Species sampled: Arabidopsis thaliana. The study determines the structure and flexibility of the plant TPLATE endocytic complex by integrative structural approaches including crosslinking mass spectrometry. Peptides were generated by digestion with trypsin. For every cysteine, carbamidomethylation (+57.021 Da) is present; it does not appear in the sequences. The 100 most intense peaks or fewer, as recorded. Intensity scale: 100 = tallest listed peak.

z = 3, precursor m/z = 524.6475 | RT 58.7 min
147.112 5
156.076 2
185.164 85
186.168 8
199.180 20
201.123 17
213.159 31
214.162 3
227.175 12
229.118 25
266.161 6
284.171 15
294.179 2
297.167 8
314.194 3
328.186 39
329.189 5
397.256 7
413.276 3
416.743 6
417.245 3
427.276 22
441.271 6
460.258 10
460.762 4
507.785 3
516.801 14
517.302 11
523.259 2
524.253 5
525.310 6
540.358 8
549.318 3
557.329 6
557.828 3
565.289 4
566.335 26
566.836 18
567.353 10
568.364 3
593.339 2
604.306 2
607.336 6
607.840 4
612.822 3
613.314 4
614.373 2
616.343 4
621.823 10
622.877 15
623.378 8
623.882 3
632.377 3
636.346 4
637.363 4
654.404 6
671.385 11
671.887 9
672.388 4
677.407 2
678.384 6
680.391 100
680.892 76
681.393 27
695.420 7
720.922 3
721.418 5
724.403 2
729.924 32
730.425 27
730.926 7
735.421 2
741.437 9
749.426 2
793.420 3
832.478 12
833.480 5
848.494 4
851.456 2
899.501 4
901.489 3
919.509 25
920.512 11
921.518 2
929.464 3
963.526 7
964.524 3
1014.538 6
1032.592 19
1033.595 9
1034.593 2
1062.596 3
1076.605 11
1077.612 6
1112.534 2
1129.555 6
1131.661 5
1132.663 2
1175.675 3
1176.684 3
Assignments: 147.11 [y1]; 284.17 [y2]; 397.26 [y3]; 695.42 [y6]; 832.48 [y7]; 416.74 [y7²⁺]; 919.51 [y8]; 460.26 [y8²⁺]; 1032.59 [y9]; 516.80 [y9²⁺]; 1131.66 [y10]; 566.34 [y10²⁺]; 622.88 [y11²⁺]; 680.39 [y12²⁺]; 729.92 [y13²⁺]; 213.16 [b2]; 328.19 [b3]; 441.27 [b4]; 1062.60 [b10]; 1175.68 [b11]; 266.16 [y2-H2O]; 557.33 [y10-H2O²⁺]; 671.39 [y12-H2O²⁺]; 720.92 [y13-H2O²⁺]; 721.42 [y13-NH3²⁺]; 185.16 [a2]; 413.28 [a4]; 1034.59 [a10]; 199.18 [internal II-CO]; 201.12 [internal LS]; 227.18 [internal II]; 229.12 [internal DI]; 186.17 [a2 iso1]; 214.16 [b2 iso1]; 329.19 [b3 iso1]; 417.25 [y7²⁺ iso1]; 460.76 [y8²⁺ iso1]; 517.30 [y9²⁺ iso1]; 557.83 [y10-H2O²⁺ iso1]; 566.84 [y10²⁺ iso1]; 623.38 [y11²⁺ iso1]; 623.88 [y11²⁺ iso2]; 671.89 [y12-H2O²⁺ iso1]; 672.39 [y12-H2O²⁺ iso2]; 680.89 [y12²⁺ iso1]; 681.39 [y12²⁺ iso2]; 730.43 [y13²⁺ iso1]; 730.93 [y13²⁺ iso2]; 833.48 [y7 iso1]; 920.51 [y8 iso1]; 921.52 [y8 iso2]; 1033.60 [y9 iso1]; 1132.66 [y10 iso1]; 1176.68 [b11 iso1]
Best hit: IVDIVLSHQGIIHK
Confidence in the match: confident, 99%
Elemental formula: C72H122N20O19
Monoisotopic mass: 1570.9195 Da
Error: +0.7 ppm
Share of listed intensity explained: 79%
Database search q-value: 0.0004
Neutral mass: 1570.921 Da
Order not fixed by the main ion series: Q9-G10